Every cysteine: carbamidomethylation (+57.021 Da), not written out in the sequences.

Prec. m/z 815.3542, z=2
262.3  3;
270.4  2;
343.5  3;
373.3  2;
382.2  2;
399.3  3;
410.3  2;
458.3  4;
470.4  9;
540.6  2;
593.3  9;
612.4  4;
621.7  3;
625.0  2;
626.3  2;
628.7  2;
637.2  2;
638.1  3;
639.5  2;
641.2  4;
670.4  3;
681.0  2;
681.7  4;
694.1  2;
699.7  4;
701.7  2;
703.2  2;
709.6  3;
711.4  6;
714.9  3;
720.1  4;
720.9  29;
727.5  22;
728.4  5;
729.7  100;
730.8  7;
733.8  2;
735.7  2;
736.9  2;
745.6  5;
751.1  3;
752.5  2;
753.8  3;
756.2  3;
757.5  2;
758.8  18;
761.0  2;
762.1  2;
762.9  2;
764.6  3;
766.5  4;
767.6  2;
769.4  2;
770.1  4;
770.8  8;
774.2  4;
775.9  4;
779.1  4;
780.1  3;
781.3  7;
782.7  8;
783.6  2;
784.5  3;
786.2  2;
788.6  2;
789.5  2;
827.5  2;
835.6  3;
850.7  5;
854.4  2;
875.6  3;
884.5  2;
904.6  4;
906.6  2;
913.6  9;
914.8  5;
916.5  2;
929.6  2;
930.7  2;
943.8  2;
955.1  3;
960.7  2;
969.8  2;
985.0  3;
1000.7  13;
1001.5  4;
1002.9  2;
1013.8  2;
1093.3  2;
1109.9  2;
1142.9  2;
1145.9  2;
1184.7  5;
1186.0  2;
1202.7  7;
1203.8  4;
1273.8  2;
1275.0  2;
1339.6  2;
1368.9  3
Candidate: GDPSAW[+15.9949]SWGAEAHSR, probability 75%
Measured neutral mass: 1628.694 Da
Fragment assignments: y2 at 262.3; y3 at 399.3; b5-H2O at 410.3; y4 at 470.4; b6-H2O at 612.4; y7-H2O at 709.6; y7 at 727.5; y7 13C at 728.4; y13²⁺ at 729.7; y8 at 913.6; y8 13C at 914.8; y9 at 1000.7; y10-H2O at 1184.7; y10 at 1202.7; y10 13C at 1203.8

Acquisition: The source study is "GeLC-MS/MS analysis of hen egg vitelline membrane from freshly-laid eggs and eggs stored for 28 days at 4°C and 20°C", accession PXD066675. The biological material was derived from Gallus gallus. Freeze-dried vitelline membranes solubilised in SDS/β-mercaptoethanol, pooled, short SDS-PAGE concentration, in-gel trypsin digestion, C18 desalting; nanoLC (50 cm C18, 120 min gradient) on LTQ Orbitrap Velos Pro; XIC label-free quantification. The sample: strain: Lohmann Tradition laying hens; material: egg vitelline membrane; time: 28 days storage; treatment: storage at 20 °C. The peptides come from proteins digested with trypsin. Recorded on LTQ Orbitrap Velos. Fragment m/z values are accurate only to about 0.5.